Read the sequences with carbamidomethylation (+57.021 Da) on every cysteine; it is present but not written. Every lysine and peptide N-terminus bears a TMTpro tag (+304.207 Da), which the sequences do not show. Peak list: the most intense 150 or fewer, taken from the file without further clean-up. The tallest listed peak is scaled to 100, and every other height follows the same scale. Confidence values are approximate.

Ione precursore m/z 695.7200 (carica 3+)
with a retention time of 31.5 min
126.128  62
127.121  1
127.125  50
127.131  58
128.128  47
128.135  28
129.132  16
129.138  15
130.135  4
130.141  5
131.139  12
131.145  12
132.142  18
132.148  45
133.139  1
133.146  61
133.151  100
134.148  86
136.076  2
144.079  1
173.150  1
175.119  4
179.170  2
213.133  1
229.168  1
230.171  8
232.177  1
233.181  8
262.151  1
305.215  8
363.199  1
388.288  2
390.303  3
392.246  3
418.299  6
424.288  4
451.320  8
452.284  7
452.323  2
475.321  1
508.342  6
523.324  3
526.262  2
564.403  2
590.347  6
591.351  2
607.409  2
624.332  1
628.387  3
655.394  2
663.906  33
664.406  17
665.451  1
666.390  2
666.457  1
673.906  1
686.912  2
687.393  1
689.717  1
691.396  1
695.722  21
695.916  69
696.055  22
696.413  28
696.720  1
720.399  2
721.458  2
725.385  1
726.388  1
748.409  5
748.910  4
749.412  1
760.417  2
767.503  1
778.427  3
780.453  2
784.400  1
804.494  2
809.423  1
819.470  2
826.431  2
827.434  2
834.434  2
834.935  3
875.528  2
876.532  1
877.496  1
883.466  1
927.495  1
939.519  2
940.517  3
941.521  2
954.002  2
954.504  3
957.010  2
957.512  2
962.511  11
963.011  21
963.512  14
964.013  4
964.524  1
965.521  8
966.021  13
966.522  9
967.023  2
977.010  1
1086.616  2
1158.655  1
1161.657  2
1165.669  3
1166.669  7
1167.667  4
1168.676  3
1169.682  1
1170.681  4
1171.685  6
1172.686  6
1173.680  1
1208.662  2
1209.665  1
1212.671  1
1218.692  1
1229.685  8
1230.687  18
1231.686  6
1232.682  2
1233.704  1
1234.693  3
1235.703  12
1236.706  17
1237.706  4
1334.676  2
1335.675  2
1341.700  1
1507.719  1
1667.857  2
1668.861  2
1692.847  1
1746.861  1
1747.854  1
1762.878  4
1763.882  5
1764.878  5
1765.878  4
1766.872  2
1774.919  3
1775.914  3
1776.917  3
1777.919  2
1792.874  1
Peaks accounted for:
- 126.128: reporter ion
- 127.121: reporter ion
- 127.125: reporter ion
- 127.131: reporter ion
- 128.128: reporter ion
- 128.135: reporter ion
- 129.132: reporter ion
- 129.138: reporter ion
- 130.135: reporter ion
- 130.141: reporter ion
- 131.139: reporter ion
- 131.145: reporter ion
- 132.142: reporter ion
- 132.148: reporter ion
- 133.139: reporter ion
- 133.146: reporter ion
- 133.151: reporter ion
- 134.148: reporter ion
- 136.076: imm. Y
- 175.119: y1
- 262.151: y2
- 305.215: cleaved tag
- 363.199: y3
- 390.303: a1
- 418.299: b1
- 475.321: b2
- 526.262: y4
- 590.347: b3
- 591.351: b3 iso1
- 689.717: parent-H2O^3+
- 691.396: b4
- 695.722: parent^3+
- 696.055: parent^3+ iso1
- 748.409: y10^2+
- 748.910: y10^2+ iso1
- 749.412: y10^2+ iso2
- 760.417: b5-H2O
- 778.427: b5
- 780.453: b9^2+
- 834.434: y12^2+
- 834.935: y12^2+ iso1
- 877.496: b6
- 1208.662: y7
- 1209.665: y7 iso1
- 1667.857: y12
- 1668.861: y12 iso1
Likeliest peptide: IGDTSVSYKYTSR - 90%
Mods: only the fixed ones | Calculated mass: 2084.1399 Da | Precursor error: -0.8 ppm | Bond coverage: 10 of 12 | Protein match: Lamin-B1 (LMNB1, P20700) | Measured neutral mass: 2084.138 Da

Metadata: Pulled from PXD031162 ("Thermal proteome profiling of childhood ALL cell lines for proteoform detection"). The biological source of the sample is Homo sapiens. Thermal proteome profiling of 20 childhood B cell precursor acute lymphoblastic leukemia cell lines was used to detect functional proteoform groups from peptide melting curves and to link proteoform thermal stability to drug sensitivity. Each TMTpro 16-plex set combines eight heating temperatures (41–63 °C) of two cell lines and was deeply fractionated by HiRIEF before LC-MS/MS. Proteins were proteolysed with trypsin. Data were collected with HCD fragmentation on Q Exactive HF.